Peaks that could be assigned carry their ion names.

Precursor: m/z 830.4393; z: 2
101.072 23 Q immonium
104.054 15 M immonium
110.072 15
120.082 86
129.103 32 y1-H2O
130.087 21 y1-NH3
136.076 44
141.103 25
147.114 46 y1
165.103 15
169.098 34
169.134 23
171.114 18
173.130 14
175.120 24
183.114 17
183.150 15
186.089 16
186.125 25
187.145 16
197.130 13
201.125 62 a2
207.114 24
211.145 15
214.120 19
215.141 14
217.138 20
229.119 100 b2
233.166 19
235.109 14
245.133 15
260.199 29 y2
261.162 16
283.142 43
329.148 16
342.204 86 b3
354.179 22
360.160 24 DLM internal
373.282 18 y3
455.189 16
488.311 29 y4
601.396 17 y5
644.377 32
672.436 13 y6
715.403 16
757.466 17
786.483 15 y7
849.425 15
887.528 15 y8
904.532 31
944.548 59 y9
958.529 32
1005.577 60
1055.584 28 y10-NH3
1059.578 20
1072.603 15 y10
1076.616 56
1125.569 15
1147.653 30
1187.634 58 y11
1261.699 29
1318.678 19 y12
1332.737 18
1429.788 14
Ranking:
#1 LDLMDQGTNALDILK	0.99
Mods: none
Precursor error: +5.5 ppm
Intensity explained: 41%
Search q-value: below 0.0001
Source protein: dynamin GTPase (DNM1, A0A1D8PKC9)
Protein's organism: Candida albicans
Precursor neutral mass: 1658.864 Da

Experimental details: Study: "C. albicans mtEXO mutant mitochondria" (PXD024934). Taxonomy: Candida albicans. Conditions of this sample: material: isolated mitochondria; extract: FASP trypsin digest. Proteins were cut into peptides with trypsin. These are HCD spectra acquired on LTQ Orbitrap Elite.